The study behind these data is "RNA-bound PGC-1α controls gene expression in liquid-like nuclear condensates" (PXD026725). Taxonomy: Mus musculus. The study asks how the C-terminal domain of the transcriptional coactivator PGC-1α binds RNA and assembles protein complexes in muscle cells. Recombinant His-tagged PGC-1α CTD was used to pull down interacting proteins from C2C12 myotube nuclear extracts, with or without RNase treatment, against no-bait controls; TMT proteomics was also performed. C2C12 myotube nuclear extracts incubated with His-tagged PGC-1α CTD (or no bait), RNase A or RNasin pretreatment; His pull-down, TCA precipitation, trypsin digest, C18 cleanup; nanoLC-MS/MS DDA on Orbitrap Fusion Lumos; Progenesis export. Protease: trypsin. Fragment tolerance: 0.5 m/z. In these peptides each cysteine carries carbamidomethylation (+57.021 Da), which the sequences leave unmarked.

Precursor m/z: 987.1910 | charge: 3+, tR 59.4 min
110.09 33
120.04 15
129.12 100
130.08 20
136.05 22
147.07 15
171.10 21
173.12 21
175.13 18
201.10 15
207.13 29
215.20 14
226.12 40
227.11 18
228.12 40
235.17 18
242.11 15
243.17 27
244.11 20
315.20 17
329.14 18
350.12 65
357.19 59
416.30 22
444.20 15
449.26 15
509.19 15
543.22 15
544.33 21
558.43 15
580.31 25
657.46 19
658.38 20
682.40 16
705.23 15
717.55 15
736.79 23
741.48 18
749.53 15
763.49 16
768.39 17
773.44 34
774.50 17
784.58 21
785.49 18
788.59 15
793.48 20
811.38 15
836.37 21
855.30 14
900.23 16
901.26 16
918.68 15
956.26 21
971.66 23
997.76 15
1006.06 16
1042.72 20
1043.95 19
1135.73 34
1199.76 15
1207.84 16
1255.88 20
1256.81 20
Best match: SFDVNKPGCEVDDLKGGVAGGSILKGVLK, probability 90%
Monoisotopic mass: 2958.5485 Da; Error: +0.9 ppm; Explained intensity: 30%; Bond coverage: 10 of 28; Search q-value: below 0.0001; Order not fixed by the main ion series: S1-F2, N5-K15, G16-V18, G20-I23, G26-L28
Fragment annotation: 129.12 [y1-H2O]; 350.12 [b3]; 207.13 [a2]; 243.17 [y2-NH3]; 971.66 [y10]; 416.30 [y4]; 544.33 [y5]; 1255.88 [y14]; 1256.81 [y14 iso1]; 1042.72 [y11]; 657.46 [y6]; 235.17 [b2]; 147.07 [y1]; 120.04 [immonium F]; 449.26 [b4]